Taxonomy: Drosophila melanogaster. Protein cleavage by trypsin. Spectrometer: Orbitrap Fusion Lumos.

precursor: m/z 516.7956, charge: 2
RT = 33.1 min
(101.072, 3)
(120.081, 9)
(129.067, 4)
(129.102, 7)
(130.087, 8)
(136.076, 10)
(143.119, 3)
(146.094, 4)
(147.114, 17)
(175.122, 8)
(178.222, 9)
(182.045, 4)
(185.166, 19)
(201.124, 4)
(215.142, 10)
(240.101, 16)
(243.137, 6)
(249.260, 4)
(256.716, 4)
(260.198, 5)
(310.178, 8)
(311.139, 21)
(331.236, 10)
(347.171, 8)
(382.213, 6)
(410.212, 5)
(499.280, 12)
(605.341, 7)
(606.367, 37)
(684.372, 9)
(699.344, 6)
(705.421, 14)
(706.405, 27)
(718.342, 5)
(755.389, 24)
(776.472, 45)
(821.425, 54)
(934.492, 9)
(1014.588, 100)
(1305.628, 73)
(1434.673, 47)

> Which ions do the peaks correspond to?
{"a1": 101.072, "imm. F": 120.081, "y1-H2O": 129.102, "y1-NH3": 130.087, "y1": 147.114, "b2-NH3": 240.101, "y2": 260.198, "b3-NH3": 311.139, "y3": 331.236, "internal FQA": 347.171, "y5": 606.367, "b7-H2O": 755.389, "y7": 776.472}

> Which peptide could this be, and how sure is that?
QQAVFQAIK (almost certain)

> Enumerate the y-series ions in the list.
y1, y2, y3, y5 and y7.

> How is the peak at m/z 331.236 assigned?
At m/z 331.236: y3, corresponding to the last 3 residues (AIK), charge 1+.

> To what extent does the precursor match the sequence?
The theoretical value, m/z 516.7955, yields a relative error of +0.3 ppm.

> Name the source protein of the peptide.
CG9273-PA (CG9273, C0MJ04), residues 187 to 195; it is shared, with other genes numbering 1.